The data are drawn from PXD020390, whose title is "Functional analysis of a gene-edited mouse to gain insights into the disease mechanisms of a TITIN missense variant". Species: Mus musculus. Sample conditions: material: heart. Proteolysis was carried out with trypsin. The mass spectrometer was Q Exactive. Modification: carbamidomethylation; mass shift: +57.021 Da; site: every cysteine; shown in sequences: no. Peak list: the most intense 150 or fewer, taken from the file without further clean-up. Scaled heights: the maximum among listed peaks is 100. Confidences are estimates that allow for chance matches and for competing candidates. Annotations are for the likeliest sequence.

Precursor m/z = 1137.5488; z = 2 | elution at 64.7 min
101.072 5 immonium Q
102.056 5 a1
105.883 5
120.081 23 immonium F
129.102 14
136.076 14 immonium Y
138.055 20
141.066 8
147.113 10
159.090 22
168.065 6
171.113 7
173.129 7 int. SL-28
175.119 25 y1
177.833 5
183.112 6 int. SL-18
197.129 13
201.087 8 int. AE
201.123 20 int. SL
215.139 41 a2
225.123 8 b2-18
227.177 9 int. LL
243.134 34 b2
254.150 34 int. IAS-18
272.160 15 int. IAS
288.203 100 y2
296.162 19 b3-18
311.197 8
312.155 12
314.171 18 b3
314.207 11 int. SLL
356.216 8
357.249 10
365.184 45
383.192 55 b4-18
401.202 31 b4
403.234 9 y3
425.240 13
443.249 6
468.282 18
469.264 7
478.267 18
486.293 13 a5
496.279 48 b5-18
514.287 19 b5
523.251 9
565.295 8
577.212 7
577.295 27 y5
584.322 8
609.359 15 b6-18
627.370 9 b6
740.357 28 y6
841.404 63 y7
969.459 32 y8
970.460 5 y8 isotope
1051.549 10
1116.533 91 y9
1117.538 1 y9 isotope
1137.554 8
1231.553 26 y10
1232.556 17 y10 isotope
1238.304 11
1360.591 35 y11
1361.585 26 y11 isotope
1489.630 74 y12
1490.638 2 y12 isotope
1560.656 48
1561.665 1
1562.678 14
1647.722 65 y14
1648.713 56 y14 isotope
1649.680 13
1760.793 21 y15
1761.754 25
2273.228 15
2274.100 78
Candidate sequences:
1. EIASLLSAEEDFQTYSSDLR, 0.90
Mods: none
Elemental formula: C98H152N24O38
Theoretical neutral mass: 2273.0699 Da
Precursor mass error: +5.8 ppm
Intensity explained: 70%
Bonds covered: 16 of 19
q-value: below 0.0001
From protein: Titin (Ttn, A2ASS6)
Location: 3460-3479